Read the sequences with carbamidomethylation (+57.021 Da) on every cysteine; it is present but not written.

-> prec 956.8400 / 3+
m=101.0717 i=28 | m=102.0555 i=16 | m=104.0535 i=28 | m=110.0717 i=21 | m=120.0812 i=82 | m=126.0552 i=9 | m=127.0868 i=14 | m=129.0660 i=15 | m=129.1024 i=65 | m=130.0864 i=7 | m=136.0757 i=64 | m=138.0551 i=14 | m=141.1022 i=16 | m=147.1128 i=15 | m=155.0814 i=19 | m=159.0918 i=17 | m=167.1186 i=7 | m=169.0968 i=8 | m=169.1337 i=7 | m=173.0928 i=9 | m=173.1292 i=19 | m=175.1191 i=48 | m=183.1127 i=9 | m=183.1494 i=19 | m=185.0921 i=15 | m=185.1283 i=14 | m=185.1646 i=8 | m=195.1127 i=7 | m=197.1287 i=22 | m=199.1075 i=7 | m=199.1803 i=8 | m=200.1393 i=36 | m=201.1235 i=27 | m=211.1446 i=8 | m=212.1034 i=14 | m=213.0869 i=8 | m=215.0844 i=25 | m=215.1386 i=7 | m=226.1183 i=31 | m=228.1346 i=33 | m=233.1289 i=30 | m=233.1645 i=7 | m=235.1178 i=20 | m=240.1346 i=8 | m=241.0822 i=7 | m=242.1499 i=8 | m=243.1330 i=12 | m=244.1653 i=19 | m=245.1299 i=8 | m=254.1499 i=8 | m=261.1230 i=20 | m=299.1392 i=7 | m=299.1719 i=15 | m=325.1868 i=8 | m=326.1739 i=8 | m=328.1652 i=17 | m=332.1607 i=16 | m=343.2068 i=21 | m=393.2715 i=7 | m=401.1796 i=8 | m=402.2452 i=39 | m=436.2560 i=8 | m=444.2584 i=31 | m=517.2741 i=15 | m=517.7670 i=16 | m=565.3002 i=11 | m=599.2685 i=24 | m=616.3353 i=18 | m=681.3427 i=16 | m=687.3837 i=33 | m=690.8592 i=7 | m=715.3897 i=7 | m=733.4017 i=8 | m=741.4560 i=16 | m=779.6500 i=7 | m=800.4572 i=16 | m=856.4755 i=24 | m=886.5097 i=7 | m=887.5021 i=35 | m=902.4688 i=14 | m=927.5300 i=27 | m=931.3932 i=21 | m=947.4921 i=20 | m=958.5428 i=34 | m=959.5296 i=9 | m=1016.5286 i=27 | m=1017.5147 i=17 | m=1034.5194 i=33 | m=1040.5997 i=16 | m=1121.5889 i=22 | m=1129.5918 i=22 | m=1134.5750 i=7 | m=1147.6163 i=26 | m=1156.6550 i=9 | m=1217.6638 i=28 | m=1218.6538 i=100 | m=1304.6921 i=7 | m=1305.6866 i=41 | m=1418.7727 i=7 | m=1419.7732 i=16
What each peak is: imm M 104.0535; imm H 110.0717; imm Y 136.0757; int(AP-CO) 141.1022; int(TA-H2O) 155.0814; int(AP) 169.0968; int(TA) 173.0928; int(TV-CO) 173.1292; y1 175.1191; int(TV-H2O) 183.1127; int(SP) 185.0921; int(IA) 185.1283; a2 200.1393; int(TV) 201.1235; b2 228.1346; int(PY-CO) 233.1289; int(PH) 235.1178; int(PY) 261.1230; b3 299.1719; int(PYA) 332.1607; y3 402.2452; y8(2+) 444.2584; y4 517.2741; b10(2+) 517.7670; b11-H2O(2+) 565.3002; y5 616.3353; b13-H2O(2+) 681.3427; y6 687.3837; b7-H2O 715.3897; b7 733.4017; y7 800.4572; y8 887.5021; b9 947.4921; y9 958.5428; b10-H2O 1016.5286; b10-NH3 1017.5147; b10 1034.5194; y10 1121.5889; b11-H2O 1129.5918; b11 1147.6163; y11 1218.6538; y12 1305.6866; y13 1418.7727
Candidate: NIAPHTVVDSIMTALSPYASLAVN(deam)NIR
ID confidence: fairly high
Other possibilities: n/a
Mods: deamidation on N24
Elemental formula: C126H206N34O40S
Error: +4.5 ppm
Explained intensity: 55%
Source protein: RNA-binding protein 5 (RBM5, P52756)
Residues: 237-263

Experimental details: Species of origin: Homo sapiens. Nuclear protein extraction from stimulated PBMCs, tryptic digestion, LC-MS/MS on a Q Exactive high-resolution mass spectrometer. Protease for the digest: trypsin. Fragmentation type: HCD.